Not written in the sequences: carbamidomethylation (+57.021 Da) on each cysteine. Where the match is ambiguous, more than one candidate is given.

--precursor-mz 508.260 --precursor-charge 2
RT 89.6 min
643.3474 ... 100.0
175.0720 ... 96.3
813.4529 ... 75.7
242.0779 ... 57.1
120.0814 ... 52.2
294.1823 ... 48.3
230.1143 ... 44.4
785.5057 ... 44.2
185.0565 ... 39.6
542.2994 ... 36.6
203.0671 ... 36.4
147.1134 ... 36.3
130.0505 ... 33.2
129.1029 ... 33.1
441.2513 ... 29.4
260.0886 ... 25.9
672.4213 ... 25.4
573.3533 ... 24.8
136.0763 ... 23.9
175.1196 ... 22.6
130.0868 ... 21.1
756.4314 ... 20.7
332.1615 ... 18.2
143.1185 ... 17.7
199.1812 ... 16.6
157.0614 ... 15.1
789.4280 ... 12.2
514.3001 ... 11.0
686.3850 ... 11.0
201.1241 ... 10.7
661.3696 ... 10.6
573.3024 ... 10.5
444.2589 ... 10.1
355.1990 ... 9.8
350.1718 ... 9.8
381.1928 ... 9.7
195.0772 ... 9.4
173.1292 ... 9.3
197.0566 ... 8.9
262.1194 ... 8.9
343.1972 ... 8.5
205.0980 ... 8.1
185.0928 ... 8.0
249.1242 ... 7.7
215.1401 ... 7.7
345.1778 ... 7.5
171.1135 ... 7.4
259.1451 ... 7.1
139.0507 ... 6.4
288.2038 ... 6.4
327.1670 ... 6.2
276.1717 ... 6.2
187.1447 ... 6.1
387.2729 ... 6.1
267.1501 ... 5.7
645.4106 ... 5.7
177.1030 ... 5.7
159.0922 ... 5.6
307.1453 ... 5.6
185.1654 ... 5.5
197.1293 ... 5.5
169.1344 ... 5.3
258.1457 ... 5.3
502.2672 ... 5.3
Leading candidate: DSGLTTFFK (near certain, 99%)
Monoisotopic mass: 1014.5022 Da
Intensity explained: 62%
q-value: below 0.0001
Protein match: UL16-binding protein 3 (ULBP3, Q9BZM4)
Location: 176-184
Taxon: Homo sapiens
Precursor neutral mass: 1014.505 Da
Peak assignments:
120.0814 immonium F
129.1029 y1-H2O
130.0868 y1-NH3
143.1185 int. GL-CO
147.1134 y1
171.1135 int. GL
175.0720 a2
185.0565 b2-H2O
187.1447 int. LT-CO
197.1293 int. LT-H2O
203.0671 b2
215.1401 int. LT
242.0779 b3-H2O
249.1242 int. TF
258.1457 int. SGL
260.0886 b3
276.1717 y2-H2O
294.1823 y2
332.1615 int. TTF-H2O
350.1718 int. TTF
441.2513 y3
542.2994 y4
643.3474 y5
756.4314 y6
813.4529 y7

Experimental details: The specimen is from Homo sapiens. Sample conditions: strain: A375 melanoma cell line; material: cells; extract: streptavidin enrichment of biotinylated proteins. Protease: trypsin. The instrument was Q Exactive, and the fragmentation method was HCD.